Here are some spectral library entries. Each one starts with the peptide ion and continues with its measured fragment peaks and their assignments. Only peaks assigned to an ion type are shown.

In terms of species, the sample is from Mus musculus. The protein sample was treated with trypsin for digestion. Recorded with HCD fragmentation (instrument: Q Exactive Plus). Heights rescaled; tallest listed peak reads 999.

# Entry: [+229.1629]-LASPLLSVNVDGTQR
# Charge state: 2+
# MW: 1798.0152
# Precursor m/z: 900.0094
- 158.092 <52> <y1-NH3>
- 175.118 <309> <y1>
- 183.149 <49> <int PL-CO>
- 211.143 <66> <int PL>
- 230.169 <999> <tag ion>
- 286.150 <90> <y2-NH3>
- 315.258 <296> <a1>
- 343.253 <506> <b1>
- 386.295 <103> <a2>
- 414.290 <439> <b2>
- 443.235 <53> <y4-H2O>
- 461.245 <985> <y4>
- 473.327 <124> <a3>
- 483.311 <78> <b3-H2O>
- 501.322 <411> <b3>
- 683.463 <64> <a5>
- 711.457 <164> <b5>
- 824.540 <114> <b6>
- 893.564 <49> <b7-H2O>
- 911.572 <63> <b7>
- 975.481 <100> <y9>
- 1088.565 <58> <y10>
- 1298.703 <197> <y12>
- 1338.782 <84> <b11>
- 1385.735 <96> <y13>
- 1456.769 <133> <y14>
Estimated probability: 99%

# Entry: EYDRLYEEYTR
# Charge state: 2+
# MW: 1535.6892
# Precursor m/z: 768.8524
- 102.055 <143> <a1>
- 112.087 <140> <imm. R-NH3>
- 136.076 <999> <imm. Y>
- 158.092 <248> <y1-NH3>
- 175.119 <796> <y1>
- 259.140 <232> <y2-NH3>
- 265.118 <489> <a2>
- 275.103 <133> <b2-H2O>
- 276.167 <83> <y2>
- 293.113 <135> <b2>
- 390.129 <96> <b3-H2O>
- 422.156 <93> <int YEE>
- 422.203 <88> <y3-NH3>
- 439.230 <246> <y3>
- 564.240 <120> <b4>
- 565.285 <381> <y8++>
- 568.273 <227> <y4>
- 697.315 <163> <y5>
- 704.330 <114> <y10++>
- 704.831 <117> <y10++ M+1>
- 759.846 <239> <prec-H2O++>
- 760.345 <251> <prec-NH3++>
- 860.378 <318> <y6>
- 969.430 <192> <b7>
- 973.462 <223> <y7>
- 1070.477 <112> <a8>
- 1098.473 <219> <b8>
Estimated probability: 99%